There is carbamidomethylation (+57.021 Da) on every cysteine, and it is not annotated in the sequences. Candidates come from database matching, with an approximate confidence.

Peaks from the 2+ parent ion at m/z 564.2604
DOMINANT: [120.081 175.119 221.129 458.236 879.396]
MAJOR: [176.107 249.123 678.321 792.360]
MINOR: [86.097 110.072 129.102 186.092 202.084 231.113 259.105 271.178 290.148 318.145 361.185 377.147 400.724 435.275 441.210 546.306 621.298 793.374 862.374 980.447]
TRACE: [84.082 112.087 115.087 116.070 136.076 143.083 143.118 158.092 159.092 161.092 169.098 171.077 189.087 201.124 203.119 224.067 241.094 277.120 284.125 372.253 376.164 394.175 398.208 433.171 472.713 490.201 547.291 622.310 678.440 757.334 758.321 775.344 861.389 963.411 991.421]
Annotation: 175.119: y1+ +R; 290.148: y2+ +D; 361.185: y3+ +A; 458.236: y4+ +P; 621.298: y5+ +Y; 678.321: y6+ +G; 792.360: y7+ +N; 879.396: y8+ +S; 980.447: y9+ +T; 249.123: b2+ +FT; 158.092: y1-NH3+; 441.210: y4-NH3+; 775.344: y7-NH3+; 861.389: y8-H2O+; 862.374: y8-NH3+; 963.411: y9-NH3+; 231.113: b2-H2O+; 318.145: b3-H2O+; 433.171: b4-NH3+; 221.129: a2+; 161.092: internal TS-CO; 169.098: internal PA; 171.077: internal TS-H2O; 189.087: internal TS; 202.084: internal SN; 241.094: internal SNG-H2O; 259.105: internal SNG; 284.125: internal PAD; 112.087: imm. R-NH3; 120.081: imm. F; 136.076: imm. Y
Proposed sequence: FTSNGYPADR [99%]
Modifications: none; Calculated mass: 1126.5043 Da; Precursor error: +1.7 ppm; Matched intensity: 77%; Backbone bonds with an ion: 9 of 9; Precursor neutral mass: 1126.506 Da; Residues whose order the peaks leave open: none

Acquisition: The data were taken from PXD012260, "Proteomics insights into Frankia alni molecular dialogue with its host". Sample from Frankia alni ACN14a. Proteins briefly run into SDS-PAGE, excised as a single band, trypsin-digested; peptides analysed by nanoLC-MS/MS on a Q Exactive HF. Sample conditions: strain: ACN14a. Digestion was done with trypsin.